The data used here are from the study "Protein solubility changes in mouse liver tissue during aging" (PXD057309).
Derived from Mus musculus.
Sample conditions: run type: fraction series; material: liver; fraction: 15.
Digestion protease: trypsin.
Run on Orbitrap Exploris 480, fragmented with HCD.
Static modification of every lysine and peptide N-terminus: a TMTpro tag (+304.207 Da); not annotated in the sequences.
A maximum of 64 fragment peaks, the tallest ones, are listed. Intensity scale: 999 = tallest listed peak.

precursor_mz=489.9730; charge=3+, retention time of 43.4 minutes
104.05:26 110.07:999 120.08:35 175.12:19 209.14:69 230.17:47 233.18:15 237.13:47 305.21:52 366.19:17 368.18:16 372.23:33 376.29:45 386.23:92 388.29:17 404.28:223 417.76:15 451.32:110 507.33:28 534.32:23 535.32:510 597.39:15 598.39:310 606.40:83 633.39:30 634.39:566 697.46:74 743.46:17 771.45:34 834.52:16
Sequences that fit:
1. VMVHVFK - 99%
PTMs: only the fixed ones; Elemental formula: C57[13C]14H116N12[15N]4O14S; Monoisotopic mass: 1466.8929 Da; Explained intensity: 94%; Cleavages seen: 6 of 6; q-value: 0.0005; Protein's organism: Mus musculus
Fragment matches:
104.05 imm(M)
110.07 imm(H)
120.08 imm(F)
209.14 internal VH-CO
237.13 internal VH
305.21 tag ion
368.18 internal MVH
376.29 a1
386.23 b4(2+)
404.28 b1
417.76 y4(2+)
451.32 y1
507.33 a2
535.32 b2
598.39 y2
606.40 a3
634.39 b3
697.46 y3
743.46 a4
771.45 b4
834.52 y4